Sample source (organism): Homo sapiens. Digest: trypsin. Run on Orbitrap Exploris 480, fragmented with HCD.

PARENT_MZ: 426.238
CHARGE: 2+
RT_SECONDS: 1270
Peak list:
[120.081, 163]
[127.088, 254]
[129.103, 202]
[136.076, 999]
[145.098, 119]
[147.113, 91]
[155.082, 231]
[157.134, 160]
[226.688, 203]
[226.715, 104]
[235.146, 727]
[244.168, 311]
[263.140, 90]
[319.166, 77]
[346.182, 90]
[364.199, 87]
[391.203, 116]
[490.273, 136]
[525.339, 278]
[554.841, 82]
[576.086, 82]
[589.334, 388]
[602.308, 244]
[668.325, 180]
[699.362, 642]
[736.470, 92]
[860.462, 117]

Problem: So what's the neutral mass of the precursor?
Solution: Taking the proton mass 1.00728 off the m/z and then multiplying by 2 gives 850.461 Da.

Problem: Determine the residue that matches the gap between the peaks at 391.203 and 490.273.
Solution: The observed gap, 99.070, agrees with the residue mass of valine (V), 99.068.

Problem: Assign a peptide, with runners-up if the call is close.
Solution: YVVVM(ox)PK - firm, 99%

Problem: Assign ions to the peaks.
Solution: 136.076 is imm Y, 235.146 is a2, 589.334 is y5, 244.168 is y2, 525.339 is y5-CH4SO, 129.103 is y1-H2O, 490.273 is y4, 391.203 is y3, 147.113 is y1, 346.182 is internal VVM(ox), 263.140 is b2

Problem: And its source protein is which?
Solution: Heterogeneous nuclear ribonucleoprotein L (HNRNPL, P14866), residues 130 to 136.